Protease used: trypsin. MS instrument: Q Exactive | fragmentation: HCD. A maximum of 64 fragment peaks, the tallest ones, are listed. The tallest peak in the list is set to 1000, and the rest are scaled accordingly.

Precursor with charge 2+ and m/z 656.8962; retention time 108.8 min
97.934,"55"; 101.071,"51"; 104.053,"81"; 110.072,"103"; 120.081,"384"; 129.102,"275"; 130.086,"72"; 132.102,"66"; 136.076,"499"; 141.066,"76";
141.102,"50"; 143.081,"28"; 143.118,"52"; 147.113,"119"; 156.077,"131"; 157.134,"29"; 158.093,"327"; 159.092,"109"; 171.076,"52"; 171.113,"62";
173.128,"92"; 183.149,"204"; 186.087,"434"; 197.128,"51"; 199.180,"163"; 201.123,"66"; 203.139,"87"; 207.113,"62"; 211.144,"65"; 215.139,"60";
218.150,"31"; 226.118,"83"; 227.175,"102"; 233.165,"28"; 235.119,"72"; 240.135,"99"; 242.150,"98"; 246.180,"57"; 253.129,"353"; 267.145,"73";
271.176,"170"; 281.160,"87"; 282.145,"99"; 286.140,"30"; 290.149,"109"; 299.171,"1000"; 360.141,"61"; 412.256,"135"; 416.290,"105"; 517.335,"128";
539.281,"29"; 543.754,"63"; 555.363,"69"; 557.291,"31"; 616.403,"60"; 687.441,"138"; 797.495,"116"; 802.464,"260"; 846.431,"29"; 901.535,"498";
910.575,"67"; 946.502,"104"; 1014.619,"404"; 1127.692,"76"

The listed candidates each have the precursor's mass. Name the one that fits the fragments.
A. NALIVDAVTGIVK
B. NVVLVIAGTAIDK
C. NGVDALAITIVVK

Answer: A (NALIVDAVTGIVK). The b and y ion matches total 13 for A, 1 for B and 2 for C.

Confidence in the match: 99%
Labelled peaks: y1-H2O = 129.102; y1-NH3 = 130.086; internal-AV-CO = 143.118; y1 = 147.113; a2 = 158.093; internal-AV = 171.113; internal-VT-CO = 173.128; b2 = 186.087; internal-LI-CO = 199.180; internal-VT = 201.123; internal-LI = 227.175; y2 = 246.180; a3 = 271.176; b3-H2O = 281.160; b3-NH3 = 282.145; internal-VDA = 286.140; b3 = 299.171; b4 = 412.256; y4 = 416.290; y5 = 517.335; y6 = 616.403; y7 = 687.441; y8 = 802.464; y9 = 901.535; y10 = 1014.619; y11 = 1127.692